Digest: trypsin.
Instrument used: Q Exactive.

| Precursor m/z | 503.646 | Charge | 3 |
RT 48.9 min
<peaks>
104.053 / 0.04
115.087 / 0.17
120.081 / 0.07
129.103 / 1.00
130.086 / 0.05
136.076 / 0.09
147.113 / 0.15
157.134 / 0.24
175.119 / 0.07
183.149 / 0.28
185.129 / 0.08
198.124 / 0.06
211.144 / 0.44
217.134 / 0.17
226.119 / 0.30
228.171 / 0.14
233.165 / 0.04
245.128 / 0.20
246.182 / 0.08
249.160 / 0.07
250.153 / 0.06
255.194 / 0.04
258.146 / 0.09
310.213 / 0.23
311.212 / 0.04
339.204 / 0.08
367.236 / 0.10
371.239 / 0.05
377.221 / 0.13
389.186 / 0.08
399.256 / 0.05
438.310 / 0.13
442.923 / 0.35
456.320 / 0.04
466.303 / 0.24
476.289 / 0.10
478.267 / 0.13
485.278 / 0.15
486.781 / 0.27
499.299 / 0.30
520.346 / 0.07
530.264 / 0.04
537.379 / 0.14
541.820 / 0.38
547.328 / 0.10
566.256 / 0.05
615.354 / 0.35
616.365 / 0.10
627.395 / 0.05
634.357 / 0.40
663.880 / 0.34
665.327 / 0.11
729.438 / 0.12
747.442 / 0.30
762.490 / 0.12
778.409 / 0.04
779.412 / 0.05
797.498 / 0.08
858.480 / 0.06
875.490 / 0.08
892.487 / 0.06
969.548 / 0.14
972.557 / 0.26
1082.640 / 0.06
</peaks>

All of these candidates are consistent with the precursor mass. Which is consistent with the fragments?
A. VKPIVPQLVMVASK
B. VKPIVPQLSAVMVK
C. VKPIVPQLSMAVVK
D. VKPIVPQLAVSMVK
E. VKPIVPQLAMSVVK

B - VKPIVPQLSAVMVK.

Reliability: confident, 99%
What each peak is: 104.05 -> Imm-M, 129.10 -> y1-H2O, 130.09 -> y1-NH3, 147.11 -> y1, 211.14 -> b2-NH3, 228.17 -> b2, 246.18 -> y2, 258.15 -> int. SAV, 310.21 -> int. PIV, 311.21 -> int. PIV iso1, 339.20 -> int. PQL, 377.22 -> y3, 389.19 -> int. SAVM, 438.31 -> b4, 476.29 -> y4, 478.27 -> y9-NH3++, 486.78 -> y9++, 520.35 -> b5-NH3, 537.38 -> b5, 547.33 -> y5, 634.36 -> y6, 729.44 -> y7-H2O, 747.44 -> y7, 762.49 -> b7, 858.48 -> y8-NH3, 875.49 -> y8, 972.56 -> y9
Probably mixed in: ALPFIGDGLKPVQR, charge 3, m/z 504.30; its peaks: 175.12 -> y1, 185.13 -> b2, 499.30 -> y4, 627.40 -> y5, 797.50 -> y7, 969.55 -> y9, 1082.64 -> y10